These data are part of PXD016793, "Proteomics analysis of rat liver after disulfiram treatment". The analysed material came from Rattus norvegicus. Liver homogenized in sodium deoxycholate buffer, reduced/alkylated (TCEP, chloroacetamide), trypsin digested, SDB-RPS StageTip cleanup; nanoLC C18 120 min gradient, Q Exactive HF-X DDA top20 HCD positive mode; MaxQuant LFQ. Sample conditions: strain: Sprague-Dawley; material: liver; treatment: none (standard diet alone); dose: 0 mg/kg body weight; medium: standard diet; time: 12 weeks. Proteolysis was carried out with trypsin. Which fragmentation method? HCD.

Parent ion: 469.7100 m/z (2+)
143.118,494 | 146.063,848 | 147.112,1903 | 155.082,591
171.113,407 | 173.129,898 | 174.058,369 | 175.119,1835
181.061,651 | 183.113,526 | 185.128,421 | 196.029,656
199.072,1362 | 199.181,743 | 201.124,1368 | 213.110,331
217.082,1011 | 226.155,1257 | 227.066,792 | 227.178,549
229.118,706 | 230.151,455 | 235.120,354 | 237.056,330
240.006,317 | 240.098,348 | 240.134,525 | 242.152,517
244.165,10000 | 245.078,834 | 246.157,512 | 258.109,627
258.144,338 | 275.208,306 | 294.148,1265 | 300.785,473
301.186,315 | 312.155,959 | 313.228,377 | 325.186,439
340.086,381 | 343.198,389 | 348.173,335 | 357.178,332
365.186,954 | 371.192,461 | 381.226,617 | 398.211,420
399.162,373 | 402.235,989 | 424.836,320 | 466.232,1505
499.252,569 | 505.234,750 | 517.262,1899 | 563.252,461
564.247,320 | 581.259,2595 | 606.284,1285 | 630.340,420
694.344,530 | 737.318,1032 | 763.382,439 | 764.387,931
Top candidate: EDIDTAM(+15.99)K
Chance of being right: 99%
PTMs: oxidation on M7
Molecular formula: C37H63N9O17S
Matched intensity: 28%
Bonds covered: 6 of 7
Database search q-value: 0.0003
Measured neutral mass: 937.405 Da
Annotation: 581.259 [y5], 147.112 [y1], 517.262 [y5-CH4SO], 466.232 [y4], 294.148 [y2], 217.082 [a2], 402.235 [y4-CH4SO], 365.186 [y3], 245.078 [b2], 227.066 [b2-H2O], 694.344 [y6], 563.252 [y5-H2O], 230.151 [y2-CH4SO], 301.186 [y3-CH4SO]